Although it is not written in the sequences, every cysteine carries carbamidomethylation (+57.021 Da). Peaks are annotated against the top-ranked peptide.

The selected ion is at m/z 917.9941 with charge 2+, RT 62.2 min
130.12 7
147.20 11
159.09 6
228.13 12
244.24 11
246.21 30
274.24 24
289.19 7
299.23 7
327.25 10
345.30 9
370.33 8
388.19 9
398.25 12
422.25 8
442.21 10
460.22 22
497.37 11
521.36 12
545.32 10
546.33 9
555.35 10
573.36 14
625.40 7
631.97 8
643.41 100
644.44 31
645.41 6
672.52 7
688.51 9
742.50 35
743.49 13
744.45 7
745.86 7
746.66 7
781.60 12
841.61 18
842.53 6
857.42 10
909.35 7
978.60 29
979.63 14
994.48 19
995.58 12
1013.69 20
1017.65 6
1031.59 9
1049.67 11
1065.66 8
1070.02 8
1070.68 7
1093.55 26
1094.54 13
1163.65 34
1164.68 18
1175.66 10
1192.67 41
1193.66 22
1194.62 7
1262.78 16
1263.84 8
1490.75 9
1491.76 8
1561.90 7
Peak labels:
y_1 +K: 147.20
y_2 +V: 246.21
y_3 +V: 345.30
y_6 +GSG: 546.33
y_7 +P: 643.41
y_8 +V: 742.50
y_9 +V: 841.61
y_10 +H: 978.60
y_11 +A: 1049.67
y_12 +N: 1163.65
y_13 +V: 1262.78
y_13(2+): 631.97
y_14(2+) +L: 688.51
y_16 +AD: 1561.90
y_16(2+): 781.60
b_2 +SW: 274.24
b_4 +AD: 460.22
b_5 +L: 573.36
b_6 +V: 672.52
b_8 +NA: 857.42
b_9 +H: 994.48
b_10 +V: 1093.55
b_11 +V: 1192.67
b_15: 1490.75
y_1-NH3: 130.12
y_2-H2O: 228.13
y_7-H2O: 625.40
y_11-H2O: 1031.59
b_4-H2O: 442.21
b_5-H2O: 555.35
b_11-NH3: 1175.66
a_5: 545.32
a_10: 1065.66
y_3-H2O or b_3-H2O: 327.25
imm(W): 159.09
y_7 isotope: 644.44
y_8 isotope: 743.49
y_9 isotope: 842.53
y_10 isotope: 979.63
b_9 isotope: 995.58
b_10 isotope: 1094.54
y_12 isotope: 1164.68
b_11 isotope: 1193.66
y_13 isotope: 1263.84
b_15 isotope: 1491.76
Ranking:
1. SWADLVNAHVVPGSGVVK: 0.99
Molecular formula: C83H131N23O24 | Precursor mass error: -0.0 ppm | Intensity explained: 82% | Bonds covered: 13 of 17 | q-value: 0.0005 | Protein match: Uridine 5'-monophosphate synthase (UMPS, P11172) | Taxon: Homo sapiens | Measured neutral mass: 1833.974 Da | Cleavage: one end was not made by the enzyme | Order taken from the database: S1-W2, A3-D4, G13-G15

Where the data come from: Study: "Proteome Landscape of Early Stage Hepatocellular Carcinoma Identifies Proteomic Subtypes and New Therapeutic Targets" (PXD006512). The sample under study is from Homo sapiens. The digestion used trypsin. Spectra were acquired by HCD fragmentation; the instrument was Orbitrap Fusion. The fragment scans are low resolution (about ±0.5 m/z).